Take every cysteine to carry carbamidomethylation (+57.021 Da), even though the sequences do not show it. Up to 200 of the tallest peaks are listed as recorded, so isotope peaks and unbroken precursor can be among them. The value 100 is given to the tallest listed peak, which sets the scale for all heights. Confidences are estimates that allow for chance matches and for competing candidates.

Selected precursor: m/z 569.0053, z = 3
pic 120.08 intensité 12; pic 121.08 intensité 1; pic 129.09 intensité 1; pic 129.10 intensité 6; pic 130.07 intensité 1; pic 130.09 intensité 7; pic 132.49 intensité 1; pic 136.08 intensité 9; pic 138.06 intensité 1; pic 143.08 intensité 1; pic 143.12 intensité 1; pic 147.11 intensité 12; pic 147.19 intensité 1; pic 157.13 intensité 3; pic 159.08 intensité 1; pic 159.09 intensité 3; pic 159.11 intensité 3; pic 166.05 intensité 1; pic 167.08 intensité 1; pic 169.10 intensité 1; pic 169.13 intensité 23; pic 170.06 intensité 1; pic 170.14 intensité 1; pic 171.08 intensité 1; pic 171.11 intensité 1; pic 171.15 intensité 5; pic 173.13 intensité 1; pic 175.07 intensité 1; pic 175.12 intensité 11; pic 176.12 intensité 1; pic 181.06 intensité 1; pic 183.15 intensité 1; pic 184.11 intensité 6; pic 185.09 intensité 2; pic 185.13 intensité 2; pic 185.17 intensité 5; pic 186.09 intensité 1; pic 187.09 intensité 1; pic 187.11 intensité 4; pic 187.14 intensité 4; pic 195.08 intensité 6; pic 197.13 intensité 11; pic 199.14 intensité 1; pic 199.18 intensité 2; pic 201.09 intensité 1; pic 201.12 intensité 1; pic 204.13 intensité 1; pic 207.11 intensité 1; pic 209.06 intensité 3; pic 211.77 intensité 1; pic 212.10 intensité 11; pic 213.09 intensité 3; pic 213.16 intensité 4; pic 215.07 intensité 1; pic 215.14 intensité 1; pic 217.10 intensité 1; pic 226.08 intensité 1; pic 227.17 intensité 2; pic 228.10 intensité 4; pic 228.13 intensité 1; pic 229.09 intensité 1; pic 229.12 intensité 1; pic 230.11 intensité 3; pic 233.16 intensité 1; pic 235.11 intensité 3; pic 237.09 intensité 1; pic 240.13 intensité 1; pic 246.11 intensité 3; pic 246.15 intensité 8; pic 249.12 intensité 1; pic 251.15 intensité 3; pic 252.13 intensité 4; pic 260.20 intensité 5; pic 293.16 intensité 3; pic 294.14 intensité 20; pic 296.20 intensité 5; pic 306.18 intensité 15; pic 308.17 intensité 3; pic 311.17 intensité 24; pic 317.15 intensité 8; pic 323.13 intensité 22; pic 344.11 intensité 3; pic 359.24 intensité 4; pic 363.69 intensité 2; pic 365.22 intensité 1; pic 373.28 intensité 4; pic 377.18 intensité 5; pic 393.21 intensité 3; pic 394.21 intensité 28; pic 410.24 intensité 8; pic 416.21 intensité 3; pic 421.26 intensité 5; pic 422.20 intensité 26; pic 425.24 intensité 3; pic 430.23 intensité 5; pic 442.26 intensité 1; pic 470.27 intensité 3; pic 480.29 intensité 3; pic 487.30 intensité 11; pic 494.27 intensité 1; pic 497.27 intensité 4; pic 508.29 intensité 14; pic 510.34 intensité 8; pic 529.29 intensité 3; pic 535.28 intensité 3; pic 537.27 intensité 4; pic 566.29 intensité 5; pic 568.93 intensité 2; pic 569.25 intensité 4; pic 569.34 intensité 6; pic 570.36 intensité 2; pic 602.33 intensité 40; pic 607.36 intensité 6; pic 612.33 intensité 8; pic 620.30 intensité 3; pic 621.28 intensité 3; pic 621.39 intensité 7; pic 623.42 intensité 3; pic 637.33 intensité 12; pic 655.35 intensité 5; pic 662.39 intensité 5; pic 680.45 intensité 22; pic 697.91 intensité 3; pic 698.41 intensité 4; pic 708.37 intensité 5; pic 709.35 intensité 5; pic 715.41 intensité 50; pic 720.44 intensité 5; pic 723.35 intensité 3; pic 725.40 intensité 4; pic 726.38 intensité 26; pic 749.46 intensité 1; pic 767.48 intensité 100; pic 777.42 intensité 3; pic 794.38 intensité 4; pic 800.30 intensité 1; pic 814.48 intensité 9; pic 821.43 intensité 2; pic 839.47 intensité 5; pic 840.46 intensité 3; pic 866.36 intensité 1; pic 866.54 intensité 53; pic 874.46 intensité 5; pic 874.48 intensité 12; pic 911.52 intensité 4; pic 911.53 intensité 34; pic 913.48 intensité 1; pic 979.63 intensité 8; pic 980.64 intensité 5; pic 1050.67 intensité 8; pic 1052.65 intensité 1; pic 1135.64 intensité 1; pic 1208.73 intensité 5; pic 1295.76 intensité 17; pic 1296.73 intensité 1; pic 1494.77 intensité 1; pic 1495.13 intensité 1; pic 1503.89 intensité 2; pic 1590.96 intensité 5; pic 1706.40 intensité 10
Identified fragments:
y1 +K: 147.11
y2 +L: 260.20
y3 +L: 373.28
y3^2: 187.14
y4 +H: 510.34
y5 +L: 623.42
y6 +G: 680.45
y7 +S: 767.48
y8 +V: 866.54
y9 +L: 979.63
y10 +A: 1050.67
y12 +SA: 1208.73
y13 +S: 1295.76
y14^2 +V: 697.91
y16 +PV: 1590.96
b2 +NP: 212.10
b3 +V: 311.17
b4 +V: 410.24
b5 +S: 497.27
b8 +SAA: 726.38
b9 +L: 839.47
y1-18: 129.10
y1-17: 130.09
y7-18: 749.46
b2-17: 195.08
b3-18: 293.16
b3-17: 294.14
b4-17: 393.21
b6-18: 566.29
b7-18: 637.33
b8-18: 708.37
b8-17: 709.35
a2: 184.11
internal AA: 143.08
internal GL-28: 143.12
internal AL-28: 157.13
internal SA: 159.08
internal VS-28: 159.11
internal VS-18: 169.10
internal PV-28: 169.13
internal GL: 171.11
internal VV-28: 171.15
internal SS: 175.07
internal AL: 185.13
internal LV-28: 185.17
internal VS: 187.11
internal PV: 197.13
internal VV: 199.14
internal LL-28: 199.18
internal LV: 213.16
internal LL: 227.17
internal SSA-18: 228.10
internal SAA: 230.11
internal SSA: 246.11
internal LH: 251.15
internal PVV: 296.20
internal GLH: 308.17
internal SSAA: 317.15
internal GLHL: 421.26
internal PV-28 iso1: 170.14
ID: NPVVSSAALVSGLHLLK
Confidence: very strong, 99%
Modified residues: none; Formula: C77H133N21O22; Error: +0.4 ppm; Cleavages seen: 15 of 16; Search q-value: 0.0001; Taxon: Arabidopsis thaliana; Neutral mass: 1703.994 Da

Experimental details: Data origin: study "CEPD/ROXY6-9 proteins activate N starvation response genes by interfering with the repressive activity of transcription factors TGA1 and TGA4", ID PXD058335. The biological material was derived from Arabidopsis thaliana. Recorded for this sample: strain: Col-0; material: root; treatment: biotin 150 µM, 1 h; extract: streptavidin pull-down of biotinylated proteins. Digestion protease: trypsin. Measurements were performed with Q Exactive HF as the instrument. Fragment m/z values are singly charged equivalents where a charge could be assigned, and as recorded otherwise.